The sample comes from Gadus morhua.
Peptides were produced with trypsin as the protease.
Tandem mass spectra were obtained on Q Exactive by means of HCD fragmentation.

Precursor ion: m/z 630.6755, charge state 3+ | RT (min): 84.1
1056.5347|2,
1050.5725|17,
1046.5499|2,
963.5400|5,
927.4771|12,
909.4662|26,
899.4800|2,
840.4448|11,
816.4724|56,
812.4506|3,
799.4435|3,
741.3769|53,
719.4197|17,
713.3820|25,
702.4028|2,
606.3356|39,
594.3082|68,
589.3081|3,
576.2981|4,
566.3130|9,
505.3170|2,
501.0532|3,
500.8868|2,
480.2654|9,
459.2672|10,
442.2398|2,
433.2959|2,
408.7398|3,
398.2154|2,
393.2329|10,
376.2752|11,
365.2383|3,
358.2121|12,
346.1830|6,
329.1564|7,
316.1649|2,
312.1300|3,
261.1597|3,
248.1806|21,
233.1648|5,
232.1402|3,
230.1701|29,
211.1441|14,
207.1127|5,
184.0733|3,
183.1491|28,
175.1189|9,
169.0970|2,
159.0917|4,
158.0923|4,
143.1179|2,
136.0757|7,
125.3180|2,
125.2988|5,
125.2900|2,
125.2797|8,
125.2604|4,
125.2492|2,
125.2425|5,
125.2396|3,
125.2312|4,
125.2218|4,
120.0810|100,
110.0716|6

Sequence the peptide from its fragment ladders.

Given a precursor m/z of 630.6755 and a charge of 3+, the neutral mass equals 1889.005 Da.

For the y series, read from the C-terminus and start from water plus a proton (19.018):
y1 175.1189: +156.1011 = R
y2 232.1402: +57.0213 = G
y3 346.1830: +114.0428 = N
y4 459.2672: +113.0842 = L/I
y5 606.3356: +147.0684 = F
y6 719.4197: +113.0841 = L/I
y7 816.4724: +97.0527 = P
y8 963.5400: +147.0676 = F
y9 1050.5725: +87.0325 = S
Mass difference, last y ion to MH+: 839.44 = a gap, left open

b series (read from the N-terminus; start 1.007, a proton):
b1 393.2329: +392.2256 = Y with the terminal +229.16
b2 480.2654: +87.0325 = S
b3 594.3082: +114.0428 = N
b4 741.3769: +147.0687 = F
b5 840.4448: +99.0679 = V
b6 927.4771: +87.0323 = S

The peptide comes out as (tmt)-YSNFVSFPIFLNGR, calculated mass 1889.004 Da. The steps do not tell L from I, so the letters chosen there are not shown by the ladders.

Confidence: 0.99
Peak identities:
y1	175.1189
y2	232.1402
y3	346.1830
y4	459.2672
y5	606.3356
y6	719.4197
y7	816.4724
y7++	408.7398
y8	963.5400
y9	1050.5725
b1	393.2329
b2	480.2654
b3	594.3082
b4	741.3769
b5	840.4448
b6	927.4771
y1-NH3	158.0923
y3-NH3	329.1564
y4-NH3	442.2398
y5-NH3	589.3081
y7-NH3	799.4435
b3-H2O	576.2981
b6-H2O	909.4662
b7-H2O	1056.5347
a1	365.2383
a3	566.3130
a4	713.3820
a5	812.4506
a6	899.4800
internal PI-CO	183.1491
internal PI	211.1441
internal IF-CO	233.1648
internal IF	261.1597
internal FPI	358.2121
immonium F	120.0810
immonium Y	136.0757
tag ion	230.1701